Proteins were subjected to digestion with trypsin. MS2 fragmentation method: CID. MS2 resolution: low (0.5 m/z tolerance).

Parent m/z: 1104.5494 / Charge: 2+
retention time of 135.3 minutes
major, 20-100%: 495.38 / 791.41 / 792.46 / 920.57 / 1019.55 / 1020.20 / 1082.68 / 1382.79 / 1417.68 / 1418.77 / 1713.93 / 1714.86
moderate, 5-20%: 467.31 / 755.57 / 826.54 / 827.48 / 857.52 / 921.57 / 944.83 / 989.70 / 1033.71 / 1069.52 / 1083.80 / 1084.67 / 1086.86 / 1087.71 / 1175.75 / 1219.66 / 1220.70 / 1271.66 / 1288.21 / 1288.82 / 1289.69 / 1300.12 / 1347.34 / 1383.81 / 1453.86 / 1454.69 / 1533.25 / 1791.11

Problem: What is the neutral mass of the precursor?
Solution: Mass (neutral) 2207.084 Da, computed as (m/z − 1.00728) × 2.

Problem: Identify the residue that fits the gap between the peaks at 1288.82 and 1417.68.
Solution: The gap amounts to 128.86; the matching residue is glutamate (E) at residue mass 129.04.

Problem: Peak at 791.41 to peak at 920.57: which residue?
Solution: With a residue mass of 129.04, glutamate (E) matches the gap of 129.16.

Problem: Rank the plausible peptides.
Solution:
  (cam)-LPNLPYAYDALEPYIDQR - fairly confident, 90%

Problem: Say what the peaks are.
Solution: y6 791.41, y7 920.57, y8 1033.71, y10 1219.66, y11 1382.79, y12 1453.86, y14 1713.93, y14++ 857.52, y17++ 1019.55, b4 495.38, b6 755.57, b7 826.54, b8 989.70, b10 1175.75, b11 1288.82, b12 1417.68, b15 1791.11, b11-NH3 1271.66, a4 467.31, y9-H2O or b9-H2O 1086.86, y6 isotope 792.46, y7 isotope 921.57, y10 isotope 1220.70, b11 isotope 1289.69, y11 isotope 1383.81, b12 isotope 1418.77, y12 isotope 1454.69, y14 isotope 1714.86

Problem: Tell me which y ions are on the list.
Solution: y6, y7, y8, y10, y11, y12, y14 and y17.